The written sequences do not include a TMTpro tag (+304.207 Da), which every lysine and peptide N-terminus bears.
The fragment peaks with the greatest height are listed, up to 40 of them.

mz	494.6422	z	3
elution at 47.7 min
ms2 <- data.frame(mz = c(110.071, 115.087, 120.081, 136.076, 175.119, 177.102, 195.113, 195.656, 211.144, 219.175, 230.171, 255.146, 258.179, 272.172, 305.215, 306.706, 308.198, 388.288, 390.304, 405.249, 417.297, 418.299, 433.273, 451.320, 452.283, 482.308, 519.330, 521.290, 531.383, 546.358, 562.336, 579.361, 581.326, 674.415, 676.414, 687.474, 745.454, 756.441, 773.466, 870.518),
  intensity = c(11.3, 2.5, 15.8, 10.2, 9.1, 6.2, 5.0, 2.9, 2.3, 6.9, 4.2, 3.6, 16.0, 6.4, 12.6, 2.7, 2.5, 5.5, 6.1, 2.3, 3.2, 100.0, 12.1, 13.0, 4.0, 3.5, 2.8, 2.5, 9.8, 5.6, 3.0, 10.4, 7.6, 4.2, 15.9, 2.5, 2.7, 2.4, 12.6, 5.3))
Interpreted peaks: 418.30 (b1); 676.41 (y6); 305.22 (tag ion); 773.47 (y7); 579.36 (y5); 175.12 (y1); 272.17 (y2); 390.30 (a1); 870.52 (y8); 195.11 (int PP); 255.15 (y2-NH3); 482.31 (y4); 562.34 (y5-NH3); 308.20 (int PPL); 756.44 (y7-NH3); 211.14 (int PL); 405.25 (int PPPL)
Leading candidate: LPPPPPPPLPR
Confidence in the match: 99%
Close rivals: none in contention
Monoisotopic mass: 1480.9091 Da
Error: -2.9 ppm
Explained intensity: 57%
Protein match: RNA-binding protein 15 (RBM15, Q96T37)
Protein positions: 315-325
Species: Homo sapiens
Neutral mass: 1480.905 Da
Residues whose order the peaks leave open: P8-L9

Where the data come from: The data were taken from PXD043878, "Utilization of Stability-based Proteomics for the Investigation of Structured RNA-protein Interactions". Sample origin: Homo sapiens. Recorded for this sample: strain: LNCaP; material: nuclear lysate. The proteins had been digested by trypsin. MS/MS on Orbitrap Exploris 480, fragmentation by HCD.